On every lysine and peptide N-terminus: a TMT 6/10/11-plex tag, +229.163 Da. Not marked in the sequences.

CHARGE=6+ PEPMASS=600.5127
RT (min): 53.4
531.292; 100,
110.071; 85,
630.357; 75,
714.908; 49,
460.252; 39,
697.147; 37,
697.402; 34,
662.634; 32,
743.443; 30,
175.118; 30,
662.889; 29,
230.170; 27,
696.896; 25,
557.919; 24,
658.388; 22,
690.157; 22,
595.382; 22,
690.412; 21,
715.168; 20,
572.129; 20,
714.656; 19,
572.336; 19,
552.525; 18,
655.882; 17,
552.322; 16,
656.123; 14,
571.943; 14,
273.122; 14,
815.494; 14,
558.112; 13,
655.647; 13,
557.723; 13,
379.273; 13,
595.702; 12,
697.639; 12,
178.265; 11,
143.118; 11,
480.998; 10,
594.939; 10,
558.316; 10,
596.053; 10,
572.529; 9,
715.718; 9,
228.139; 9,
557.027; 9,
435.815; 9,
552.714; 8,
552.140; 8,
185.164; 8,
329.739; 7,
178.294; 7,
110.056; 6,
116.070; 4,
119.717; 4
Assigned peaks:
| m/z | ion |
|---|---|
| 531.292 | y5 |
| 110.071 | imm(H) |
| 630.357 | y6 |
| 460.252 | y4 |
| 743.443 | y7 |
| 175.118 | y1 |
| 230.170 | tag ion |
| 595.382 | b10^3 |
| 273.122 | y2-NH3 |
| 379.273 | b3^2 |
| 480.998 | b7^3 |
| 435.815 | b4^2 |
| 329.739 | b2^2 |
Candidates: {"KAVIVKNIDDGTSDRPYSHALVAGIDR": 0.90}
Modifications: only the fixed ones | Monoisotopic mass: 3597.0247 Da | Order not shown by the fragments: K1-A2, V5-N7, I8-D10, G11-A20, G24-D26

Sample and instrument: The study covers Homo sapiens and Rattus norvegicus. The enzyme used for digestion was Arg-C. Instrument used: Orbitrap Fusion Lumos. Fragmentation used: HCD.